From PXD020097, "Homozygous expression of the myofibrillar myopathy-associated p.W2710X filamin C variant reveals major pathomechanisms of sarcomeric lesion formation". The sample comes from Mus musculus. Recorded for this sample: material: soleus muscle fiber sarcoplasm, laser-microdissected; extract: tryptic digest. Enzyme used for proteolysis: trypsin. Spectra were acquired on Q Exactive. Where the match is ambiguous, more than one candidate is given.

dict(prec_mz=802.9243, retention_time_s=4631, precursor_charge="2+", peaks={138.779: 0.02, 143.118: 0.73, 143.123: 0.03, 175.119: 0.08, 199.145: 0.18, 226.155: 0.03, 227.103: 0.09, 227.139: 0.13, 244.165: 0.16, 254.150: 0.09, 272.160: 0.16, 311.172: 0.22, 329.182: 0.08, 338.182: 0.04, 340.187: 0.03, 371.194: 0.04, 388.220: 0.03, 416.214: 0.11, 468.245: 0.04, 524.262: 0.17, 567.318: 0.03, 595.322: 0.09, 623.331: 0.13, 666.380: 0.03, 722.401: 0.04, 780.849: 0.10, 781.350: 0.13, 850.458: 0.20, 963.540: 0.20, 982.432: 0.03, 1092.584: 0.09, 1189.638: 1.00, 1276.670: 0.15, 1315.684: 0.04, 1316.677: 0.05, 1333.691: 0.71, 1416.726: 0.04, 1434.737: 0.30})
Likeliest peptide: (+57.02)-ITGSPEIQVVWYR (prob. 0.55)
Ions assigned: 143.118: a1, 175.119: y1, 199.145: internal VV, 227.103: internal PE, 244.165: a2, 254.150: b2-H2O, 272.160: b2, 311.172: b3-H2O, 329.182: b3, 338.182: y2, 340.187: internal PEI, 371.194: internal EIQ, 388.220: a4, 416.214: b4, 468.245: internal PEIQ, 524.262: y3, 567.318: internal PEIQV, 595.322: y9²⁺, 623.331: y4, 666.380: internal PEIQVV, 722.401: y5, 850.458: y6, 963.540: y7, 1092.584: y8, 1189.638: y9, 1276.670: y10, 1315.684: y11-H2O, 1316.677: y11-H2O iso1, 1333.691: y11, 1416.726: y12-H2O, 1434.737: y12